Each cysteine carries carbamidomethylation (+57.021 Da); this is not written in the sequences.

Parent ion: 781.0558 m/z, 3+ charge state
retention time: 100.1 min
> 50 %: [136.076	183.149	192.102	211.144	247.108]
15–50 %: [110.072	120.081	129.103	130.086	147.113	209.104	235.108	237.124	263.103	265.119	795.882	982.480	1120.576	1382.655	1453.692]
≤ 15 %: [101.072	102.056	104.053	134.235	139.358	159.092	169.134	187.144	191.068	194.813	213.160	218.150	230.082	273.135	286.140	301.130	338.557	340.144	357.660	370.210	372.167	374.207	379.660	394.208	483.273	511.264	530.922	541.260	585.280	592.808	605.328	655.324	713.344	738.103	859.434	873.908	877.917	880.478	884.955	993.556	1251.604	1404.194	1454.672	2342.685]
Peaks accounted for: E immonium at 102.056, M immonium at 104.053, H immonium at 110.072, y1-H2O at 129.103, y1-NH3 at 130.086, Y immonium at 136.076, y1 at 147.113, int(LP-CO) at 183.149, int(HA) at 209.104, int(LP) at 211.144, y2 at 218.150, a2 at 237.124, b2-H2O at 247.108, b2 at 265.119, int(YH-CO) at 273.135, int(YH) at 301.130, int(HAM) at 340.144, int(YHA) at 372.167, int(PLY) at 374.207, int(PLYH) at 511.264, y18+++ at 655.324, int(PLYHAM) at 713.344, y15++ at 795.882, y18++ at 982.480, y11 at 1120.576, y12 at 1251.604, y13 at 1382.655, y14 at 1453.692
Peptide call: YTLPLYHAMMGGSEMARTLAK, 90%
Chemical formula: C103H165N27O29S3
Calculated mass: 2340.1429 Da
Error: +1.2 ppm
Explained intensity: 67%
Species: Mus musculus
Observed mass: 2340.146 Da

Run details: The sample analysed here came from Mus musculus. Epithelial cells were lysed in boiling SDS buffer, digested with LysC by FASP and fractionated by SAX into pH fractions. Mucus samples were prepared by FASP with guanidinium chloride. Analysis was by nanoLC-MS/MS on a Q Exactive. Sample conditions: fraction: SAX fraction pH 3. Fragmentation | HCD.